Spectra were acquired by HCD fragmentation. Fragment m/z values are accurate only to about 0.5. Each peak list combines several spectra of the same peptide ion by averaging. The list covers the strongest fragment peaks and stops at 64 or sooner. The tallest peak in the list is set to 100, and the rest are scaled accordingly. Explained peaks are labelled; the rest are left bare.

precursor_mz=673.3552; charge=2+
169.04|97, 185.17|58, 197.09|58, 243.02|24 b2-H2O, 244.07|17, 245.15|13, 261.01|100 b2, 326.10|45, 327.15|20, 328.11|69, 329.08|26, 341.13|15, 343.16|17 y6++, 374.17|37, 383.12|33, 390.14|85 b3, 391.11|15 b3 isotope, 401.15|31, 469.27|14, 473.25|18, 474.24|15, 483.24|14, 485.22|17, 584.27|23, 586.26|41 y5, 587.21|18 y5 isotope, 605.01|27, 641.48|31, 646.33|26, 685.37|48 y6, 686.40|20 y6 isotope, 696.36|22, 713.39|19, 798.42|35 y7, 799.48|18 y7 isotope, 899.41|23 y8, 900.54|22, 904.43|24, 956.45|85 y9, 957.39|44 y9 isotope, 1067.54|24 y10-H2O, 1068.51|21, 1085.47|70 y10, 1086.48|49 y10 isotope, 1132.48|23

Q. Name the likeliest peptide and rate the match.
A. {"M(+15.99)LEGTIVNVPEK": 0.99}

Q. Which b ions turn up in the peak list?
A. b2 and b3.

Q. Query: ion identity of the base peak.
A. You are looking at b2 at m/z 261.01, which corresponds to the first 2 residues (ML), charge 1+.

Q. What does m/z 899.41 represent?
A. The ion observed at m/z 899.41 is y8. It represents the last 8 residues (TIVNVPEK), charge 1+.

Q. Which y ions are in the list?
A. y5, y6, y7, y8, y9 and y10.